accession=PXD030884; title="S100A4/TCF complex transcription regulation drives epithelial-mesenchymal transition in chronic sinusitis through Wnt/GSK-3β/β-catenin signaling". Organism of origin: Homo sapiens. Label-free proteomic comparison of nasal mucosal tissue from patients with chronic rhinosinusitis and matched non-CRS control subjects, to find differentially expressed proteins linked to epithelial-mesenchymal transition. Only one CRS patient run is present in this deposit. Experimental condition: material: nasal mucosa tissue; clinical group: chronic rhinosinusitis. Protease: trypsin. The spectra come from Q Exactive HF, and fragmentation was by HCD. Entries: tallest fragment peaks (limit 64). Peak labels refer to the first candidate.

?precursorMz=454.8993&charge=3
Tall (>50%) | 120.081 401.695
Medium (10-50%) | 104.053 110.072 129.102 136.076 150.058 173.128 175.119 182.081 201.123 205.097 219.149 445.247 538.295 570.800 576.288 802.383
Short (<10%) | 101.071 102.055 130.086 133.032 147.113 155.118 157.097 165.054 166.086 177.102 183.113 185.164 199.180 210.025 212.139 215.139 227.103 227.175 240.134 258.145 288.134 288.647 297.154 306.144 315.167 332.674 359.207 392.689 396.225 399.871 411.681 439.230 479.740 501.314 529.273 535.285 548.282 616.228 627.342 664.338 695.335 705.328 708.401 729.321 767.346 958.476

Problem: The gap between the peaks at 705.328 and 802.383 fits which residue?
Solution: The spacing of 97.055 matches proline (P), whose residue mass is 97.053.

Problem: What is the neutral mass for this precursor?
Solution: Computed: 1361.676 Da. Method: (m/z − 1.00728) × 3.

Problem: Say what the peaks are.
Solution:
y1 +R: 175.119
y3 +TY: 439.230
y4 +H: 576.288
y4^2: 288.647
y5 +E: 705.328
y6 +P: 802.383
y6^2: 401.695
y8 +GV: 958.476
y8^2: 479.740
y9^2 +V: 529.273
b2 +FG: 205.097
b3 +T: 306.144
y6-H2O^2: 392.689
b3-H2O: 288.134
a2: 177.102
int. VG-CO: 129.102
int. VG: 157.097
int. TV-CO: 173.128
int. TV-H2O: 183.113
int. TV: 201.123
int. PE: 227.103
int. GTV-H2O: 240.134
int. GTV: 258.145
int. GTVG: 315.167
immonium E: 102.055
immonium H: 110.072
immonium F: 120.081
immonium Y: 136.076

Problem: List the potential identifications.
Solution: FGTVGVPEHTYR
Confidence in the match: 99%

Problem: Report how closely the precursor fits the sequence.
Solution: The error is +2.4 ppm relative to the theoretical m/z of 454.8982.

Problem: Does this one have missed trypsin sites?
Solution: Count: 0.